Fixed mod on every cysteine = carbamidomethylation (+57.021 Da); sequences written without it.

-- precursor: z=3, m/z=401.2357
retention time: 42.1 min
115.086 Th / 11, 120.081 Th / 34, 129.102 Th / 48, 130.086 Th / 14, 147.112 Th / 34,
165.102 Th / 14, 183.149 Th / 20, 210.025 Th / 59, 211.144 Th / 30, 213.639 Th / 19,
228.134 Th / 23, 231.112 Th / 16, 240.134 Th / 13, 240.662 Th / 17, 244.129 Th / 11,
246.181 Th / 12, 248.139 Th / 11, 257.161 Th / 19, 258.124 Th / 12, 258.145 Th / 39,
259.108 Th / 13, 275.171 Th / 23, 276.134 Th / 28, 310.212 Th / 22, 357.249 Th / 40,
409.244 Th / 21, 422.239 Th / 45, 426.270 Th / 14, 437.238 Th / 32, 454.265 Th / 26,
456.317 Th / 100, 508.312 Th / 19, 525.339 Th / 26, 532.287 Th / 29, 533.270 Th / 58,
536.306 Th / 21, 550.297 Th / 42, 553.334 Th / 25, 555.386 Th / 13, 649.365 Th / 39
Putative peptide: N(+0.98)KPLVVQFQK - fairly high, 95%
Formula: C56H92N14O15; Calculated mass: 1200.6867 Da; Error: -1.2 ppm; Bond coverage: 7 of 9; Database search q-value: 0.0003; Precursor neutral mass: 1200.685 Da; Stretches of unproven order: N1-K2, P3-L4
Fragment annotation:
F immonium	120.081
y(1)-H2O	129.102
y(1)-NH3	130.086
y(1)	147.112
int PL-CO	183.149
int PL	211.144
int VQ	228.134
b(2)	244.129
int QF-CO	248.139
y(2)-H2O	257.161
y(2)-NH3	258.145
y(2)	275.171
int QF	276.134
int PLV	310.212
y(3)	422.239
a(4)	426.270
b(4)-NH3	437.238
b(4)	454.265
a(5)	525.339
y(4)-H2O	532.287
y(4)-NH3	533.270
b(5)-NH3	536.306
y(4)	550.297
b(5)	553.334
y(5)	649.365

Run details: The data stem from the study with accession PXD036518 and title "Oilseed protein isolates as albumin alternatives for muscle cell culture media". Alkaline extraction (pH 12.5), acid precipitation (pH 4.5), resolubilization at pH 7.2, 3 kDa ultrafiltration; DTT/IAA, S-trap trypsin digestion; nanoLC C18 100-min gradient, Orbitrap Exploris 480 DDA. The sample: organism: Glycine max; material: soybean protein isolate; extract: alkaline extraction, acid precipitation, soluble at pH 7.2, ultrafiltration 3 kDa. The proteins underwent trypsin digestion. Tandem mass spectra were obtained on Orbitrap Exploris 480 by means of HCD fragmentation.